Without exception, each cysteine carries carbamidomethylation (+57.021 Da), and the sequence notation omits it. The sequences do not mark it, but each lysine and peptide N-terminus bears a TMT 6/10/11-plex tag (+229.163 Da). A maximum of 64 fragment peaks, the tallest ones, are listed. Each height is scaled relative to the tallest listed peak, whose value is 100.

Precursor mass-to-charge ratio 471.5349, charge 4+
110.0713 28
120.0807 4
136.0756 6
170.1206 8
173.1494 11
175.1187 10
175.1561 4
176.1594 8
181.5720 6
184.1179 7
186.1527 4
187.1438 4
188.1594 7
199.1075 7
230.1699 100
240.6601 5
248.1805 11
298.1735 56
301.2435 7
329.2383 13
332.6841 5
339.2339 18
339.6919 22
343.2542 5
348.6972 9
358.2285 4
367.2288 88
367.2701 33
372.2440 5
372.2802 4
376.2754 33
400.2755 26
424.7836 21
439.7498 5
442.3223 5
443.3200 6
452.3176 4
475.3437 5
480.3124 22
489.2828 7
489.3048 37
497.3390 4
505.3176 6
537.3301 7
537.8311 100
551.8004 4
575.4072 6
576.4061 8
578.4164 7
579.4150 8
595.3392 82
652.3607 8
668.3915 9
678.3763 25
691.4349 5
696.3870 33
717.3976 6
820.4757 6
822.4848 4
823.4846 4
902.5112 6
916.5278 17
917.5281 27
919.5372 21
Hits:
- HLDTIPEDKK | 0.99
Modifications: only the fixed ones
Calculated mass: 1882.1132 Da
Error: -1.5 ppm
Matched intensity: 68%
Protein: Cyclin-dependent kinase 14 (Cdk14, O35495)
Protein positions: 61-70
Measured neutral mass: 1882.110 Da
Order not shown by the fragments: none
Marked peaks: 230.1699 intact tag, 537.8311 y5++, 367.2288 b1, 595.3392 b3, 298.1735 b3++, 489.3048 y4++, 367.2701 y2++, 696.3870 b4, 376.2754 y1, 110.0713 immonium H, 678.3763 b4-H2O, 480.3124 b2, 339.6919 b4-H2O++, 424.7836 y3++, 339.2339 a1, 348.6972 b4++, 668.3915 a4, 184.1179 b1++, 240.6601 b2++, 452.3176 a2

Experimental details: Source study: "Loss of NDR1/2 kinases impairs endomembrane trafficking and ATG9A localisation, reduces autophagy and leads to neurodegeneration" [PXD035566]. Taxon: Mus musculus. Recorded for this sample: strain: C57BL/6J background; material: hippocampus; time: postnatal day 20; extract: total proteome (phospho-enrichment flow-through), high-pH reversed-phase fraction; tmt mix: 5 control and 5 Ndr1/2 double knockout hippocampi; fraction: high-pH fraction 4. Protease used: trypsin. Run on Orbitrap Eclipse, fragmented with HCD.